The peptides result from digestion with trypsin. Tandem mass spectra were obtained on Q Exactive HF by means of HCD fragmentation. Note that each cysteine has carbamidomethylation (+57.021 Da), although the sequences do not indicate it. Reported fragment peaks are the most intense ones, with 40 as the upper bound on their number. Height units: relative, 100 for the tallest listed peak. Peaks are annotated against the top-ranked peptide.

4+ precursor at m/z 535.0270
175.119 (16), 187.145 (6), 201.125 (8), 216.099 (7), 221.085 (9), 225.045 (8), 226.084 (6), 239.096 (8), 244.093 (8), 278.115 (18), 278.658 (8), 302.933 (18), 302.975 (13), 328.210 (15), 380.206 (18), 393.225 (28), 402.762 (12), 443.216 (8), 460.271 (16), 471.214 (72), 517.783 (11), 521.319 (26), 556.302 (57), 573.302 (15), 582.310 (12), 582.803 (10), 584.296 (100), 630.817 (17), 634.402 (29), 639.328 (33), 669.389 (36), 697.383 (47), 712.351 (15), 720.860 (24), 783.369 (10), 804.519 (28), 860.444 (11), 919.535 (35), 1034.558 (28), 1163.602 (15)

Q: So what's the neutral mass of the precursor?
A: Computed: 2136.079 Da. Method: (m/z − 1.00728) × 4.

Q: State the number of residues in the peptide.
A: Number of residues: 18.

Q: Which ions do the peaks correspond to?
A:
175.119	y1 +R
393.225	y3 +AF
521.319	y4 +K
634.402	y5 +I
804.519	y7 +GI
402.762	y7++
919.535	y8 +N(+0.98)
460.271	y8++
1034.558	y9 +D
517.783	y9++
1163.602	y10 +E
582.310	y10++
639.328	y11++ +N
720.860	y12++ +Y
556.302	y14+++ +II
471.214	b4
584.296	b5 +I
697.383	b6 +I
860.444	b7 +Y
573.302	y10-H2O++
630.817	y11-NH3++
712.351	y12-NH3++
443.216	a4
669.389	a6
216.099	internal-NE-CO
226.084	internal-NE-H2O
244.093	internal-NE
278.115	internal-YN

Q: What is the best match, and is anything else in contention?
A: RGPCIIYNEDN(+0.98)GIIKAFR
Confidence: secure, 99%